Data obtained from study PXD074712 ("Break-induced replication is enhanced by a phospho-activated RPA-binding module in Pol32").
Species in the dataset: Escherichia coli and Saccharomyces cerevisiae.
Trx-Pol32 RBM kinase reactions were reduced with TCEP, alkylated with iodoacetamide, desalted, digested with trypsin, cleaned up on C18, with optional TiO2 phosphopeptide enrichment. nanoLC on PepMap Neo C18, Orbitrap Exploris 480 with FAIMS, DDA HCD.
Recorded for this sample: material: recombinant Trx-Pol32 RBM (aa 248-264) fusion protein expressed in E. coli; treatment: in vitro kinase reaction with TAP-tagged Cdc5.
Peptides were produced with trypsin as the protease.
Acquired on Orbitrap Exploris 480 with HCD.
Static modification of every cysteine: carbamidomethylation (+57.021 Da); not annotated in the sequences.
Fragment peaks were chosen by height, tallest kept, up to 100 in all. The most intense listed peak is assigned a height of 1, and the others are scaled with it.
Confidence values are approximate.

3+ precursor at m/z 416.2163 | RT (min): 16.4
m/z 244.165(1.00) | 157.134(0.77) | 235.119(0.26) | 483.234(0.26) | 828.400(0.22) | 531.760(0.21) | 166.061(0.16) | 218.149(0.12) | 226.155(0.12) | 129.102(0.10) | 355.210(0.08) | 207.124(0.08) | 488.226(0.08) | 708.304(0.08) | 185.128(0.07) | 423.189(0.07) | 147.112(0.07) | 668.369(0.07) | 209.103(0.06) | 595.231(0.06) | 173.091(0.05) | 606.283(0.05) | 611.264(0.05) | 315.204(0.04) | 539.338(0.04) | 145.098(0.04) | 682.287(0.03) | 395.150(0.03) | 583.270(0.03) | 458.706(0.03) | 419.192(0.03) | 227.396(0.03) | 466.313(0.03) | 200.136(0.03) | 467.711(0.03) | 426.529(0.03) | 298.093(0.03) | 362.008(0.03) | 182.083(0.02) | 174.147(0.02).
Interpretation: AIPHCEAIHAK (prob. 0.99)
PTMs: only the fixed ones
Calculated monoisotopic mass: 1245.6288 Da
Share of listed intensity explained: 56%
Cleavages seen: 8 of 10
From protein: PTS system galactitol-specific EIIA component (gatA, P69814)
Organism: Escherichia coli
Measured neutral mass: 1245.627 Da
Explained peaks: 129.102 y1-H2O, 147.112 y1, 157.134 a2, 185.128 b2, 207.124 int(PH-CO), 209.103 int(HA), 218.149 y2, 235.119 int(PH), 298.093 int(HC), 355.210 y3, 395.150 int(PHC), 483.234 y8 2+, 531.760 y9 2+, 595.231 int(PHCEA), 668.369 y6, 708.304 b6, 828.400 y7